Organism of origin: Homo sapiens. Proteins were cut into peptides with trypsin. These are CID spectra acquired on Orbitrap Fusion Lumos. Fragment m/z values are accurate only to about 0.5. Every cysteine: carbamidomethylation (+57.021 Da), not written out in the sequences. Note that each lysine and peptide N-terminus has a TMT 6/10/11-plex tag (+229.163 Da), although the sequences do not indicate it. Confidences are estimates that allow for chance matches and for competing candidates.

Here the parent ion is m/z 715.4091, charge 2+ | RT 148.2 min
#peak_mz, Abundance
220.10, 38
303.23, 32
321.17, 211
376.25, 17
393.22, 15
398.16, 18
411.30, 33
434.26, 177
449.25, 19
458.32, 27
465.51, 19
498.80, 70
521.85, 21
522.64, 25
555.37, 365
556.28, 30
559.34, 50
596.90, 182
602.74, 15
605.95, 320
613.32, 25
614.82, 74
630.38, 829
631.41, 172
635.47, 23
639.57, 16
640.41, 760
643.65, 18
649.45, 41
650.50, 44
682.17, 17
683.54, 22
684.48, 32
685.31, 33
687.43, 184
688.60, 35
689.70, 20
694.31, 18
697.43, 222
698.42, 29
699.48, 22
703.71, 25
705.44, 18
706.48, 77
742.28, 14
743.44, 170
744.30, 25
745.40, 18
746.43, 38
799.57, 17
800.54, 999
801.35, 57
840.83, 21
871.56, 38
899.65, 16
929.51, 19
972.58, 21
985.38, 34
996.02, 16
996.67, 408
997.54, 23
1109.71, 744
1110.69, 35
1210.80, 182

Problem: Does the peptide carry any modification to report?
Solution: No modification to report.

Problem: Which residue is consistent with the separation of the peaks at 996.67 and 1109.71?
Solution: With a residue mass of 113.08, leucine or isoleucine (L/I) matches the gap of 113.04.

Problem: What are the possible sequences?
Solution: DLTQLPVITSN
Confidence in the match: high

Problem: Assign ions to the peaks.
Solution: [(220.10, "y2"), (321.17, "y3"), (434.26, "y4"), (630.38, "y6"), (743.44, "y7"), (871.56, "y8"), (972.58, "y9"), (458.32, "b2"), (559.34, "b3"), (687.43, "b4"), (800.54, "b5"), (996.67, "b7"), (1109.71, "b8"), (1210.80, "b9"), (303.23, "y3-H2O"), (613.32, "y6-NH3"), (706.48, "precursor-H2O 2+"), (631.41, "y6 isotope"), (688.60, "b4 isotope"), (744.30, "y7 isotope"), (801.35, "b5 isotope"), (997.54, "b7 isotope"), (1110.69, "b8 isotope")]

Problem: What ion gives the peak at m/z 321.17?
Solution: That's y3 at m/z 321.17, in other words the last 3 residues (TSN), charge 1+.

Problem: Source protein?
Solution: Protein transport protein Sec24B (SEC24B, O95487), residues 590 to 600.

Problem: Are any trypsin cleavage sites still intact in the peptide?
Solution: Zero.

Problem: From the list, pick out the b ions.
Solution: b2, b3, b4, b5, b7, b8 and b9.